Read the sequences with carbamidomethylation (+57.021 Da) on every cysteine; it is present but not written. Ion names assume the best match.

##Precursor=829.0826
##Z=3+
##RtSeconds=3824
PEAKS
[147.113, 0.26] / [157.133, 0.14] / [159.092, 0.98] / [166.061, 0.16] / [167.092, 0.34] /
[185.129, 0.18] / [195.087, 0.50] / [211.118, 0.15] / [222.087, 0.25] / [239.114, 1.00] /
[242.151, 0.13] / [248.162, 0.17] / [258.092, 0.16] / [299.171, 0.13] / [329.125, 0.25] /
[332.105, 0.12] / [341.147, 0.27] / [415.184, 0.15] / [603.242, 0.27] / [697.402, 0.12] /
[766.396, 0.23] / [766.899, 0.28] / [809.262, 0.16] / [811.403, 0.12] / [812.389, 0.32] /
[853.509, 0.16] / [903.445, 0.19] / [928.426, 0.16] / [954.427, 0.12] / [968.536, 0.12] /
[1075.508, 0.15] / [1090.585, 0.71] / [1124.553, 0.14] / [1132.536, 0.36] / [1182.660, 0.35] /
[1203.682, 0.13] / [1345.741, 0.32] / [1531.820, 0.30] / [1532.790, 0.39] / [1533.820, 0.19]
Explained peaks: no assignments
Peptide matches: no reliable match
Precursor neutral mass: 2484.226 Da

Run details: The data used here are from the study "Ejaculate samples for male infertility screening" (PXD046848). Derived from Homo sapiens. Ejaculate split; centrifugation separated seminal plasma and PBS-washed spermatozoa. SDS lysis, 1D-gel concentration, in-gel trypsin digestion. Nano-LC (Ultimate 3000) on a Q Exactive HF Orbitrap, label-free shotgun. Digestion of the proteins employed trypsin. Measured on Q Exactive HF.